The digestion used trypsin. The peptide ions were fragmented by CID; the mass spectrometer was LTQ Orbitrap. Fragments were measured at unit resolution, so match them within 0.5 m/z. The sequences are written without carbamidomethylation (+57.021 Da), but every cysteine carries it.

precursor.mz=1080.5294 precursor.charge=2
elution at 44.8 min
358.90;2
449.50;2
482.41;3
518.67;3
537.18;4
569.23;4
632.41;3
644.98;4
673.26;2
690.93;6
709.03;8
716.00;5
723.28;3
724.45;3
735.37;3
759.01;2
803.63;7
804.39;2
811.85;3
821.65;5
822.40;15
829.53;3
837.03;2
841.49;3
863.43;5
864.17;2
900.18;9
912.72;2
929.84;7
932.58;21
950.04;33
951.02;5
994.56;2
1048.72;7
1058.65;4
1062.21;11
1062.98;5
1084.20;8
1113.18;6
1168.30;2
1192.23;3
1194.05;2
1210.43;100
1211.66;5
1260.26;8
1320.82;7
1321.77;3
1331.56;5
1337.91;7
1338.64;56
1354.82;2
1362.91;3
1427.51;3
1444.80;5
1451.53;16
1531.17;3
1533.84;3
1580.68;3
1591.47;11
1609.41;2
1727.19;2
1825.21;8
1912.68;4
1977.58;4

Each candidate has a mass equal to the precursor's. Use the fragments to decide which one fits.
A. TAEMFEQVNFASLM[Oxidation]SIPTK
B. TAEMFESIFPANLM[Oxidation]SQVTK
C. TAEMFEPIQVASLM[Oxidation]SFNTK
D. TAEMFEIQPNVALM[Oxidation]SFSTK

Final answer: D, TAEMFEIQPNVALM[Oxidation]SFSTK. Matched b and y ions per candidate: 9 for A, 9 for B, 9 for C and 21 for D.

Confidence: 0.99
Identified fragments: y11 = 1210.43 | y12 = 1338.64 | b8 = 950.04 | y13 = 1451.53 | b7 = 822.40 | b14 = 1591.47 | y8 = 900.18 | b6 = 709.03 | b11 = 1260.26 | y16++ = 929.84 | b6-H2O = 690.93 | b12 = 1331.56 | b8 13C = 951.02 | y6 = 716.00 | b17 = 1912.68 | y5 = 569.23 | y14 = 1580.68 | b13-NH3 = 1427.51